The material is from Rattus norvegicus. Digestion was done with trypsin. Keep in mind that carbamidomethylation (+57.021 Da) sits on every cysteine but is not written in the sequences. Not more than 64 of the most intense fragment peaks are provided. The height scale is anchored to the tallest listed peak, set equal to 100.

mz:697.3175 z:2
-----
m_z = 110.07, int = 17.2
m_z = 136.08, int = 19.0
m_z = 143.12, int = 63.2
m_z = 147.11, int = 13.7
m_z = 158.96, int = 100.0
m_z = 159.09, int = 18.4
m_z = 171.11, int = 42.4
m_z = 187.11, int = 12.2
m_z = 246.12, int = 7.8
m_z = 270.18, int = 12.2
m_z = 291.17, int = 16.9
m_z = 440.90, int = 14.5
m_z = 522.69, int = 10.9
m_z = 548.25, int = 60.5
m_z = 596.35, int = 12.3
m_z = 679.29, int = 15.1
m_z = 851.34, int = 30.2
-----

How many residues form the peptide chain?
13 residues long.

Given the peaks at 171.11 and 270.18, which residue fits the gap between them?
The interval measures 99.07 and matches valine (V), residue mass 99.07.

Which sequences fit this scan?
GIVSWGDMPCGSK
Posterior probability: 0.99
Alternatives: none

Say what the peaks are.
147.11 y1, 291.17 y3, 548.25 y5, 679.29 y6, 851.34 y8, 171.11 b2, 270.18 b3, 143.12 a2, 187.11 internal VS, 159.09 imm W

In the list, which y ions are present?
y1, y3, y5, y6 and y8.

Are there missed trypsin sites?
None.

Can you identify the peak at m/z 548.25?
For m/z 548.25, the assignment is y5: the last 5 residues (PCGSK), charge 1+.